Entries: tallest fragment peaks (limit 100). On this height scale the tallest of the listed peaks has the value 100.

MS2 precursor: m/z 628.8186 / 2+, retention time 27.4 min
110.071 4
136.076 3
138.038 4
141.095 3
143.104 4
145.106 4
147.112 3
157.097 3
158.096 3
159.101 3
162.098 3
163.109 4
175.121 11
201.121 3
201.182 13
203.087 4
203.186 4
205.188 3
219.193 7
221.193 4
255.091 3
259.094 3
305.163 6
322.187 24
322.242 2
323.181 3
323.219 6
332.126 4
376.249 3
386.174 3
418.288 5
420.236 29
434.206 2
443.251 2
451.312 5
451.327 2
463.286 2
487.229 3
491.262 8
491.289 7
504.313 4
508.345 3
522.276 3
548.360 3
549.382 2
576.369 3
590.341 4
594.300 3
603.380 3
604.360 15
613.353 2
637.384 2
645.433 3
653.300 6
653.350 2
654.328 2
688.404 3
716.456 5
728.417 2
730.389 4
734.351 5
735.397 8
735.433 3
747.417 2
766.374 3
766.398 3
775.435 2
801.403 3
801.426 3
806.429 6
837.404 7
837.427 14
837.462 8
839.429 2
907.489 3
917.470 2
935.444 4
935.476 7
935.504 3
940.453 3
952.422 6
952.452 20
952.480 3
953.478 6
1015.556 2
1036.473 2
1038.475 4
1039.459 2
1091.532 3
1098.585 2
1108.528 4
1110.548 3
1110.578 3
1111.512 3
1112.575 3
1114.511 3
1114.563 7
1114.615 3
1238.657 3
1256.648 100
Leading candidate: [+304.2054]-DAIMAEFR
Reliability: confident
Mods: an iTRAQ 8-plex tag on the N-terminus
Calculated monoisotopic mass: 1255.6538 Da
Intensity explained: 46%
Observed mass: 1255.623 Da
Order taken from the database: none
Explained peaks: 158.096 [y1-NH3] | 175.121 [y1] | 305.163 [y2-NH3] | 322.187 [y2] | 332.126 [int. MAE] | 420.236 [b1] | 434.206 [y3-NH3] | 463.286 [a2] | 491.289 [b2] | 522.276 [y4] | 576.369 [a3] | 604.360 [b3] | 653.300 [y5] | 735.397 [b4] | 766.398 [y6] | 806.429 [b5] | 837.427 [y7] | 907.489 [a6] | 917.470 [b6-H2O] | 935.476 [b6] | 1256.648 [p]

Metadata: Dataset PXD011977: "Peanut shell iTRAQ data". The biological source of the sample is Arachis hypogaea. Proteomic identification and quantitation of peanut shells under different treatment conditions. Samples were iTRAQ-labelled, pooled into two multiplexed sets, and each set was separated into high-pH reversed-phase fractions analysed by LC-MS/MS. Cleaved with trypsin. Data acquired on TripleTOF 5600.